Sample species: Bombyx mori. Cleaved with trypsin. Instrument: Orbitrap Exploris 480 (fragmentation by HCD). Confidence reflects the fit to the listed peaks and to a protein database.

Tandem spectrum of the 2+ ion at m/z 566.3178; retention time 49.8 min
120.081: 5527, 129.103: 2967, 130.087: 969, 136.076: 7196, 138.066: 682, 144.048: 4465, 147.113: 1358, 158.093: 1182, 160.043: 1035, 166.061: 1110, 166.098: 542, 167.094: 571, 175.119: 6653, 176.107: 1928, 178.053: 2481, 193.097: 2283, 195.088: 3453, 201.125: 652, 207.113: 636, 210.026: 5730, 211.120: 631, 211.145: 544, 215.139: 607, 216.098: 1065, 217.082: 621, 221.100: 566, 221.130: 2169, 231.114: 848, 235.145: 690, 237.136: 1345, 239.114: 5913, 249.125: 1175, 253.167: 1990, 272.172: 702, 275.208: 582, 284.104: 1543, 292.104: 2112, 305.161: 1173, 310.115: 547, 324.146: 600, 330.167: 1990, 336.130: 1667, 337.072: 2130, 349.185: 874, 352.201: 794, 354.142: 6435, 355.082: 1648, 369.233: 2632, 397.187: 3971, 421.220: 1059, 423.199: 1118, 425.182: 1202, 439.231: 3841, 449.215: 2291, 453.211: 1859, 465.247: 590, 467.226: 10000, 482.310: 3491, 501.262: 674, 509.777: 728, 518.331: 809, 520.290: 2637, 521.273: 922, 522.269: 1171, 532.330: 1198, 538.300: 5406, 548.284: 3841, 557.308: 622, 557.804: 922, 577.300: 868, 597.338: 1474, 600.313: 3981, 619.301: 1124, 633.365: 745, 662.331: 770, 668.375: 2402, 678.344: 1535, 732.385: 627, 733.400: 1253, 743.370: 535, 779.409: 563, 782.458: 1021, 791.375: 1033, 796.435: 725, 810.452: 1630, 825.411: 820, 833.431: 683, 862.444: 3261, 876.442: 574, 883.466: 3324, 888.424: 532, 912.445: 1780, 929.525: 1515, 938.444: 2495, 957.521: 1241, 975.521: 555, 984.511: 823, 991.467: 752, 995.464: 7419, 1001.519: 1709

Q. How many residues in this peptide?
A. Number of residues: 9.

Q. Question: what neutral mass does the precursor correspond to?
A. Result 1130.621 Da; calc: (m/z − 1.00728) × 2.

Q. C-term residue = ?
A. Arginine, i.e. R.

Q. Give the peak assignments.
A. y1 +R (175.119); y4 +PLF (532.330); y6 +SN (733.400); y7 +E (862.444); y8^2 +R (509.777); b5 (600.313); b6^2 +P (349.185); b7 +L (810.452); b8 +F (957.521); y1-17 (158.093); y2-17 (305.161); y8-17 (1001.519); y8-17^2 (501.262); b2-17 (253.167); a7 (782.458); a8 (929.525); precursor-18^2 (557.308); precursor-17^2 (557.804); imm F (120.081)

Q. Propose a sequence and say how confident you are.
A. IRESNPLFR
Conf.: 99%
Probably co-isolated: FTSQADLPPR/2 at m/z 566.29, with b2 (249.125); y2 (272.172); y4 (482.310); y5 (597.338); y6 (668.375); y7 (796.435); y8 (883.466); y9 (984.511)